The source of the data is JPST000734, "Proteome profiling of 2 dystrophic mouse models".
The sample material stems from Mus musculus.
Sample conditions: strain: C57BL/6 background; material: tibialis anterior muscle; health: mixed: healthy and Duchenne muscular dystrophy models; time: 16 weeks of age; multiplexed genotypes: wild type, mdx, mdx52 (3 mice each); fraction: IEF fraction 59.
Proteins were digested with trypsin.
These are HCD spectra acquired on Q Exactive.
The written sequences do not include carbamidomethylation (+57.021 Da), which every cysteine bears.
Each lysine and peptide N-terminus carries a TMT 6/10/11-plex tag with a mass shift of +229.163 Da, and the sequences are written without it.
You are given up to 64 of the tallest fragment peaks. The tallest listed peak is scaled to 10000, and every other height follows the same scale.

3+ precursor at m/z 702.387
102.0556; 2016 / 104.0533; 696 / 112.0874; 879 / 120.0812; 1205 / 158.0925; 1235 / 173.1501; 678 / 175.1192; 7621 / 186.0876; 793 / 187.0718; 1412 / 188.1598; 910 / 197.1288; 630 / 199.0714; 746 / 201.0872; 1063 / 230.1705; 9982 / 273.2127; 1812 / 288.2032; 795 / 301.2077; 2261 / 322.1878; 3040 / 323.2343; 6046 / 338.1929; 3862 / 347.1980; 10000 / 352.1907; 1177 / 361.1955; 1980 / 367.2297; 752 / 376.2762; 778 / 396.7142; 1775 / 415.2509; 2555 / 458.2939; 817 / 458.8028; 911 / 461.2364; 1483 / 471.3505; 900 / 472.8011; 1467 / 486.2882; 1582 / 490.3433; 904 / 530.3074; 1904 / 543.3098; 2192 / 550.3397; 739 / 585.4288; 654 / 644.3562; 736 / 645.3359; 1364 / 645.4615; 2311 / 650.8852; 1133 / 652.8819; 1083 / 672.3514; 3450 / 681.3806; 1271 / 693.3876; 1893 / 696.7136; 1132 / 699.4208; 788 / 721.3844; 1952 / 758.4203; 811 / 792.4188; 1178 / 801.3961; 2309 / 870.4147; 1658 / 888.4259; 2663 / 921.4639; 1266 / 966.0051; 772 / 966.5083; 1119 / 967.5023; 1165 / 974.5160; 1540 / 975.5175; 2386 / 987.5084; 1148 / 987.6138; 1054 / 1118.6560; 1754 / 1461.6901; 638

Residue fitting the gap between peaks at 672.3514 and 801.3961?
Gap 129.0447: glutamate (E), residue mass 129.0426.

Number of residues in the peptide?
Residues: 15.

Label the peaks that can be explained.
175.1192 y1+ +R | 288.2032 y2+ +L | 645.4615 y3+ +K | 323.2343 y3++ | 987.6138 y6+ +NLD | 1118.6560 y7+ +M | 652.8819 y9++ +SV | 301.2077 b1+ +A | 415.2509 b2+ +N | 486.2882 b3+ +A | 543.3098 b4+ +G | 672.3514 b5+ +E | 801.3961 b6+ +E | 888.4259 b7+ +S | 158.0925 y1-NH3+ | 870.4147 b7-H2O+ | 273.2127 a1+ | 458.2939 a3+ | 644.3562 a5+ | 696.7136 precursor-NH3+++ | 186.0876 internal-NA | 187.0718 internal-GE | 471.3505 internal-KL | 102.0556 imm. E | 104.0533 imm. M | 112.0874 imm. R-NH3 | 230.1705 tag ion

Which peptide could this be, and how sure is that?
1) ANAGEESVMNLDKLR, probability 0.99

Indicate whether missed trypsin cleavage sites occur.
Yes; the enzyme missed 1, after K13.